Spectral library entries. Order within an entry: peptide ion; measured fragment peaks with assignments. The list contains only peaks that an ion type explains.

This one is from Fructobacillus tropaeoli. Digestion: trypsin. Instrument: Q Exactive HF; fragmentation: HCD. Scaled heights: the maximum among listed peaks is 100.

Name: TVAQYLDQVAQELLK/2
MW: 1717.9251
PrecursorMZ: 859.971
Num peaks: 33
72.081 27 imm. V
74.061 5 a1
84.045 17 imm. E-H2O
84.081 9 imm. K-NH3
86.097 61 imm. L/I
101.071 28 imm. Q
102.055 4 imm. E
129.102 14 y1-H2O
130.086 8 y1-NH3
136.076 18 imm. Y
147.113 26 y1
173.128 100 a2
200.103 49 int. AQ
201.123 88 b2
243.135 6 int. EL
254.150 4 b3-H2O
260.197 12 y2
264.132 5 int. QY-CO
272.160 17 b3
292.128 8 int. QY
299.170 8 int. VAQ
363.166 13 int. AQY
373.278 9 y3
383.192 4 b4-NH3
392.182 4 int. YLD
400.220 12 b4
502.321 10 y4
520.244 5 int. QYLD
545.276 5 b5-H2O
563.284 4 b5
613.359 4 y5-NH3
630.384 5 y5
701.419 11 y6
Probability correct: 99%

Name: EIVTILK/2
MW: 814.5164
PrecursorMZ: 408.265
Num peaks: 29
72.081 100 imm. V
74.061 3 imm. T
84.045 10 imm. E-H2O
84.081 11 imm. K-NH3
86.097 54 imm. L/I
101.108 1 imm. K
102.055 6 a1
129.102 16 y1-H2O
130.086 12 y1-NH3
147.113 32 y1
173.128 5 int. VT-CO
183.112 5 int. VT-H2O
199.180 4 int. IL-CO
201.123 9 int. VT
215.139 50 a2
225.123 5 b2-H2O
227.175 2 int. IL
242.186 6 y2-H2O
243.133 5 b2
260.196 42 y2
314.206 5 a3
324.192 3 b3-H2O
328.223 3 int. TIL
373.280 14 y3
425.239 5 b4-H2O
427.291 2 int. IVTI
474.328 37 y4
555.388 2 y5-H2O
573.396 20 y5
Probability correct: 99%

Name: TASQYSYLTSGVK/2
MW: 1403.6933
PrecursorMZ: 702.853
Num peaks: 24
60.045 13 imm. S
72.081 81 imm. V
74.061 11 a1
84.045 6 imm. Q-NH3
84.081 7 imm. K-NH3
86.097 100 imm. L/I
101.071 20 imm. Q
129.102 11 y1-H2O
130.086 6 y1-NH3
136.076 15 imm. Y
145.097 49 a2
147.113 13 y1
173.092 44 b2
198.087 6 int. SQ-H2O
216.098 33 int. SQ
242.113 6 b3-H2O
260.123 4 b3
303.204 4 y3
370.172 5 b4-H2O
390.233 11 y4
491.281 13 y5
604.367 9 y6
767.439 4 y7
854.462 4 y8
Probability correct: 99%

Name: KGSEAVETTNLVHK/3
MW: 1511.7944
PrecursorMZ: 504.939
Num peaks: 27
60.045 5 imm. S
72.081 100 imm. V
74.061 47 y1(2+)
84.045 29 imm. E-H2O
84.081 60 imm. K-NH3
86.097 67 imm. L/I
87.056 13 imm. N
102.055 48 imm. E
110.071 39 imm. H
129.102 34 y1-H2O
130.086 17 y1-NH3
147.112 20 y1
209.139 5 int. VH-CO
237.133 7 int. VH
266.160 11 y2-H2O
284.171 26 y2
345.142 6 int. GSEA
383.239 10 y3
402.196 6 b4
455.223 5 b5-H2O
456.207 6 b5-NH3
473.235 24 b5
496.329 4 y4
572.305 17 b6
610.371 8 y5
701.349 5 b7
711.410 5 y6
Probability correct: 99%

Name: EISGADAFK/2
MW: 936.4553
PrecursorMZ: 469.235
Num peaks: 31
60.045 32 imm. S
84.045 10 imm. E-H2O
84.081 12 imm. K-NH3
86.097 100 imm. L/I
101.071 4 int. GA-CO
102.055 6 a1
117.066 10 int. SG-CO
120.081 7 imm. F
129.066 14 int. GA
129.102 14 y1-H2O
130.086 6 y1-NH3
145.061 15 int. SG
147.113 17 y1
159.076 5 int. AD-CO
187.071 2 int. AD
198.087 25 int. SGA-H2O
201.124 3 int. IS
215.139 60 a2
216.098 9 int. SGA
225.123 8 b2-H2O
243.133 3 b2
244.093 3 int. GAD
294.181 15 y2
312.155 6 b3-H2O
315.128 4 int. GADA
331.125 5 int. SGAD
365.219 11 y3
480.245 9 y4
551.281 10 y5
608.305 15 y6
695.336 17 y7
Probability correct: 99%